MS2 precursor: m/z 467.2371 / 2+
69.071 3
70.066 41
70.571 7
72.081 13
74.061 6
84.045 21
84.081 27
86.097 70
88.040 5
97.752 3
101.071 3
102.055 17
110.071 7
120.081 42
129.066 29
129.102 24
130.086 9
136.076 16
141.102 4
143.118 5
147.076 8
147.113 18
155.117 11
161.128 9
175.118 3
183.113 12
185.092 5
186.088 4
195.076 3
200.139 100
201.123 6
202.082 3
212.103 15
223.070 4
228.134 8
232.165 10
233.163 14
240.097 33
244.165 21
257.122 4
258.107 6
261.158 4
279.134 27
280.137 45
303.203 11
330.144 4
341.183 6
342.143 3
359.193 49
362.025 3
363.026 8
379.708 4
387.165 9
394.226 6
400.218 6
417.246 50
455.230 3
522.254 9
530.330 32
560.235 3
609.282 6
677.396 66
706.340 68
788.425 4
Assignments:
70.066 → imm. P
84.081 → imm. K-NH3
86.097 → imm. L/I
88.040 → imm. D
129.102 → y1-H2O
130.086 → y1-NH3
136.076 → imm. Y
147.113 → y1
200.139 → a2
228.134 → b2
341.183 → y3-H2O
359.193 → y3
522.254 → y4
560.235 → internal-PSYPD
609.282 → y5
706.340 → y6
Possible sequences:
1) NIPSYPDK, probability 0.98
Calculated mass: 932.4603 Da | Mass error: -0.7 ppm | Bond coverage: 5 of 7

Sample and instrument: organism=Flavobacterium johnsoniae. Sample conditions: strain: CJ1827 (streptomycin-resistant derivative of ATCC 17061); material: cell lysate; medium: Casitone Yeast Extract (CYE); extract: anti-GFP co-immunoprecipitation after DSSO cross-linking. The protease used was trypsin. Mass spectrometer used: Q Exactive Plus. Fragment m/z values are singly charged equivalents where a charge could be assigned, and as recorded otherwise.